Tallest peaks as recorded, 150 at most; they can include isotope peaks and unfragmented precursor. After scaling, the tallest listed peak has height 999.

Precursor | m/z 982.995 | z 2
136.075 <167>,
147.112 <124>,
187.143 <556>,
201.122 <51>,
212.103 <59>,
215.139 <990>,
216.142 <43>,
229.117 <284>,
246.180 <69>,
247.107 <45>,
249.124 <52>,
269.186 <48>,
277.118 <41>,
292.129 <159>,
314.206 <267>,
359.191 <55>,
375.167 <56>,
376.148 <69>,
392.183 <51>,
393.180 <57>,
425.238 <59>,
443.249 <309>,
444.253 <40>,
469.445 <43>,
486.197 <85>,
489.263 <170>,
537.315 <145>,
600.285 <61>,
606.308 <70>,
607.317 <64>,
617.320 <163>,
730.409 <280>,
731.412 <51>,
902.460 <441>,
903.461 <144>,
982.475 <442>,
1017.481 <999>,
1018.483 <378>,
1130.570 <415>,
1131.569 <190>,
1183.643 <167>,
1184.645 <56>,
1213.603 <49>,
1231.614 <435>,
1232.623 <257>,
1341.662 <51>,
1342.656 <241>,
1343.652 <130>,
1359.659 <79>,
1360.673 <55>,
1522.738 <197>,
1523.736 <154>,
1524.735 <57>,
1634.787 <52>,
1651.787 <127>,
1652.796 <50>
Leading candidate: TLVEYQTLN(deam)GDLQNEVK (99%)
Modifications: deamidation on N9
Elemental formula: C85H137N21O32
Monoisotopic mass: 1963.9739 Da
Intensity explained: 84%
From protein: Myosin-2 (MYO2, P19524)
Location: 1055-1071
Identified fragments: y1+ = 147.112; y2+ = 246.180; y4+ = 489.263; y5+ = 617.320; y6+ = 730.409; y8+ = 902.460; y9+ = 1017.481; y10+ = 1130.570; y11+ = 1231.614; y12+ = 1359.659; y13+ = 1522.738; y14+ = 1651.787; b2+ = 215.139; b3+ = 314.206; b4+ = 443.249; b5+ = 606.308; y11-H2O+ = 1213.603; y12-H2O+ = 1341.662; y12-NH3+ = 1342.656; b4-H2O+ = 425.238; a2+ = 187.143; int(VE-CO) = 201.122; int(VE) = 229.117; int(YQ) = 292.129; int(VEY) = 392.183; Imm-Y = 136.075; b2+ iso1 = 216.142; b4+ iso1 = 444.253; y6+ iso1 = 731.412; y8+ iso1 = 903.461; y9+ iso1 = 1018.483; y10+ iso1 = 1131.569; y11+ iso1 = 1232.623; y12-NH3+ iso1 = 1343.652; y12+ iso1 = 1360.673; y13+ iso1 = 1523.736; y13+ iso2 = 1524.735; y14+ iso1 = 1652.796

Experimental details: The biological material was derived from Saccharomyces cerevisiae. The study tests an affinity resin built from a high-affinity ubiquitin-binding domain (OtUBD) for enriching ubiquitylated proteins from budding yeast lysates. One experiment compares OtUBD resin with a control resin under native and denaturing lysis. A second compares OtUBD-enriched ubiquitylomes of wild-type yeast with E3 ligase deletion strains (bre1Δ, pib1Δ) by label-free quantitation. Recorded for this sample: material: whole cell lysate, affinity pulldown eluate; medium: YPD; time: mid-exponential phase. The proteins had been digested by trypsin. The instrument in this experiment was Q Exactive.